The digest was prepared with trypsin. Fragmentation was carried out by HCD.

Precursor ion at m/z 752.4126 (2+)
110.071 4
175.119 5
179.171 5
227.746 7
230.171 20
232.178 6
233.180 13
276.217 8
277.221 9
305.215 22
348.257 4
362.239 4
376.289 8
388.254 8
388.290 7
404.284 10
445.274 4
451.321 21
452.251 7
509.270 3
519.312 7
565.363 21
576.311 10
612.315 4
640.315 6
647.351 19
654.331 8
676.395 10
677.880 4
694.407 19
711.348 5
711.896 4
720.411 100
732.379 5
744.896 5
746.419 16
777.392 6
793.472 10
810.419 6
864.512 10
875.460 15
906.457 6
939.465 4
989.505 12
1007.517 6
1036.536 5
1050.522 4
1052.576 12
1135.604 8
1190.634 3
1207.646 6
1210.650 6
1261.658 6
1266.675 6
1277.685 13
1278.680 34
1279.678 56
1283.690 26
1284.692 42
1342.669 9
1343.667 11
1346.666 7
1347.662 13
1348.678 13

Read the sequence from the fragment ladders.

The precursor ion at m/z 752.4126 carries charge 2+, so its neutral mass is 1502.811 Da.

y ions, from the C-terminus, starting at water plus a proton (19.018):
y1 451.321: +432.303 = K(+304.21)
y2 565.363: +114.042 = N
y3 694.407: +129.044 = E
y4 793.472: +99.065 = V
y5 864.512: +71.040 = A
y7 1052.576: +188.064 = possibly G + M, or S + T (order not shown)
Subtracting the last y ion from MH+: 451.24 = M(+15.99) with the terminal +304.21

From a start of one proton (1.007), the b ions read from the N-terminal end:
b1 452.251: +451.244 = M(+15.99) with the terminal +304.21
b2 509.270: +57.019 = G
b3 640.315: +131.045 = M
b4 711.348: +71.033 = A
b5 810.419: +99.071 = V
b6 939.465: +129.046 = E
MH+ - H2O - last b ion: 546.34 = possibly K(+304.21) + N (order not shown)

Match: (tmtpro)-M(ox)GMAVENK(tmtpro), calculated mass 1502.808 Da.

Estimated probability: 0.99
Fragment ions:
m/z 451.321: y1 +K(tmtpro)
m/z 565.363: y2 +N
m/z 694.407: y3 +E
m/z 793.472: y4 +V
m/z 864.512: y5 +A
m/z 1052.576: y7 +GM
m/z 452.251: b1 +(tmtpro)-M(ox)
m/z 509.270: b2 +G
m/z 640.315: b3 +M
m/z 711.348: b4 +A
m/z 810.419: b5 +V
m/z 939.465: b6 +E
m/z 676.395: y3-H2O
m/z 445.274: b2-CH4SO
m/z 576.311: b3-CH4SO
m/z 647.351: b4-CH4SO
m/z 746.419: b5-CH4SO
m/z 875.460: b6-CH4SO
m/z 989.505: b7-CH4SO
m/z 612.315: a3
m/z 720.411: parent-CH4SO^2
m/z 305.215: intact tag